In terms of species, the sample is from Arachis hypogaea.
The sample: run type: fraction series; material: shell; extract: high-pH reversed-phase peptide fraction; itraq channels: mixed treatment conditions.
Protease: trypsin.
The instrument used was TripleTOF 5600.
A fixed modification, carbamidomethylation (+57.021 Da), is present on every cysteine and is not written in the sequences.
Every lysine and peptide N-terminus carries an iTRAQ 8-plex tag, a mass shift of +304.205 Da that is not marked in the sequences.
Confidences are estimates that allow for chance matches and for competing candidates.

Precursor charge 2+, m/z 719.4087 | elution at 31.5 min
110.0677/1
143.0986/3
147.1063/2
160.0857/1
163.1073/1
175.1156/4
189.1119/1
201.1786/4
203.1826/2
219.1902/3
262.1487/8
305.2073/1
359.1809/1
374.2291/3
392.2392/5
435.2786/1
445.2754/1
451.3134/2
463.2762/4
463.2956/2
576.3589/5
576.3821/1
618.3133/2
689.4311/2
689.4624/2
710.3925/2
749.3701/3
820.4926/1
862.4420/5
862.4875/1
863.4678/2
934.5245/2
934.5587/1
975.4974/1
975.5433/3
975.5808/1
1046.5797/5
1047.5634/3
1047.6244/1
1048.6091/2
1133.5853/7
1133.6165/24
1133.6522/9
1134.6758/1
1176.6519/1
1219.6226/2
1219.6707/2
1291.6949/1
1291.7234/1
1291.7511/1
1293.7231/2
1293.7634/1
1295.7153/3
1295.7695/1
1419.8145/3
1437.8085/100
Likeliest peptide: SAILMNLESR
Match confidence: very high
Modifications: only the fixed ones | Calculated mass: 1436.7964 Da | Precursor mass error: +4.5 ppm | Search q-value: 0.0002 | Neutral mass: 1436.803 Da
Identified fragments:
110.0677/1 = none
143.0986/3 = none
147.1063/2 = none
160.0857/1 = none
163.1073/1 = none
175.1156/4 = y1
189.1119/1 = none
201.1786/4 = none
203.1826/2 = none
219.1902/3 = none
262.1487/8 = y2
305.2073/1 = none
359.1809/1 = none
374.2291/3 = none
392.2392/5 = b1
435.2786/1 = a2
445.2754/1 = b2-H2O
451.3134/2 = none
463.2762/4 = b2
463.2956/2 = none
576.3589/5 = b3
576.3821/1 = none
618.3133/2 = y5
689.4311/2 = none
689.4624/2 = b4
710.3925/2 = precursor-H2O(2+)
749.3701/3 = y6
820.4926/1 = b5
862.4420/5 = y7
862.4875/1 = none
863.4678/2 = none
934.5245/2 = b6
934.5587/1 = none
975.4974/1 = none
975.5433/3 = y8
975.5808/1 = none
1046.5797/5 = y9
1047.5634/3 = none
1047.6244/1 = b7
1048.6091/2 = none
1133.5853/7 = none
1133.6165/24 = none
1133.6522/9 = none
1134.6758/1 = none
1176.6519/1 = b8
1219.6226/2 = none
1219.6707/2 = none
1291.6949/1 = none
1291.7234/1 = none
1291.7511/1 = none
1293.7231/2 = none
1293.7634/1 = none
1295.7153/3 = none
1295.7695/1 = none
1419.8145/3 = none
1437.8085/100 = none